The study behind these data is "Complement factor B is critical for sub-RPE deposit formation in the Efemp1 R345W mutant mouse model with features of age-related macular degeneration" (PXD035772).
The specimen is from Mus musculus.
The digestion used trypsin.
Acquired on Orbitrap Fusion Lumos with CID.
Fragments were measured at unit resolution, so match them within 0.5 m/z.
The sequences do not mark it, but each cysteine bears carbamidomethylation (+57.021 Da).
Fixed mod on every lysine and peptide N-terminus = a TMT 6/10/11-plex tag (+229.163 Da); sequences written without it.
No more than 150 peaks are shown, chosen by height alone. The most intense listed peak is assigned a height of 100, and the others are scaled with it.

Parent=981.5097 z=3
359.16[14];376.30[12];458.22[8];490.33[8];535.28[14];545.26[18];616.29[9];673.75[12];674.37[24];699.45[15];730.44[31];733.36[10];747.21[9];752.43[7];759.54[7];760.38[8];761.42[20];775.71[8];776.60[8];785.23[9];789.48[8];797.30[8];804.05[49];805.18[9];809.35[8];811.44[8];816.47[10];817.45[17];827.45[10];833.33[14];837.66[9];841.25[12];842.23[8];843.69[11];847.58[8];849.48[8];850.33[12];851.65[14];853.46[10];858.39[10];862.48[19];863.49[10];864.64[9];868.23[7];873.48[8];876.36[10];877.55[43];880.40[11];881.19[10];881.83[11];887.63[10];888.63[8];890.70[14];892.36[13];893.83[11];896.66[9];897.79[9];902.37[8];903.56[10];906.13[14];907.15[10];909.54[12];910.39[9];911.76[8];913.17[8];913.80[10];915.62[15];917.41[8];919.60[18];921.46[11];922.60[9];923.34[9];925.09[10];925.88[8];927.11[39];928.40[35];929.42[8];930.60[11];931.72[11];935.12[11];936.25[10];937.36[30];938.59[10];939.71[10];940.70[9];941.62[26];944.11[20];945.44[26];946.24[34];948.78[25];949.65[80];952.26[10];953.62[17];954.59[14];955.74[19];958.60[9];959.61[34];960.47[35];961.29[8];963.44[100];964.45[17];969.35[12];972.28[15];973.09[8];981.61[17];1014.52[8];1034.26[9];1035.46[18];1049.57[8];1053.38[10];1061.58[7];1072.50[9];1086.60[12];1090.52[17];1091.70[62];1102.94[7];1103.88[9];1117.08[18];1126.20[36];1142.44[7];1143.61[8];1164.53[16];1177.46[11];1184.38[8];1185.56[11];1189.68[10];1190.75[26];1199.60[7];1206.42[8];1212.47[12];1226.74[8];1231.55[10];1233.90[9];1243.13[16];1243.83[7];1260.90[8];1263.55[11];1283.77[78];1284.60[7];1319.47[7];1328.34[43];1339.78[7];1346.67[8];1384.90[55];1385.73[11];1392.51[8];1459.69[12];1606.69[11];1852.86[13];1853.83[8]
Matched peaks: y3 +ALR (359.16), y4 +V (458.22), y5 +S (545.26), y6 +E (674.37), y7 +S (761.42), y8 +T (862.48), y10 +LD (1090.52), y11 +V (1189.68), y16^2 (906.13), b5 (760.38), b7 +DC (1035.46), b9 +PV (1231.55), b10 +D (1346.67), b11 +L (1459.69), b11^2 (730.44), b12 +F (1606.69), b12^2 (804.05), b13^2 +F (877.55), b14 +V (1852.86), b14^2 (927.11), b17^2 +LDT (1091.70), b19^2 +SE (1199.60), b20^2 +S (1243.13), b22^2 +VA (1328.34), b23^2 +L (1384.90), y9-NH3 (960.47), b18-H2O^2 (1126.20), b21-H2O^2 (1283.77), y8 iso1 (863.49), y9-NH3 iso1 (961.29), b14 iso1 (1853.83)
First choice: AIAFQDCPVDLFFVLDTSESVALR (prob. 99%)
Modified residues: only the fixed ones
Precursor error: -0.9 ppm
Bond coverage: 17 of 23
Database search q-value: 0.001
Taxon: Mus musculus
Observed mass: 2941.507 Da
Order taken from the database: A1-Q5, D6-C7, L15-D16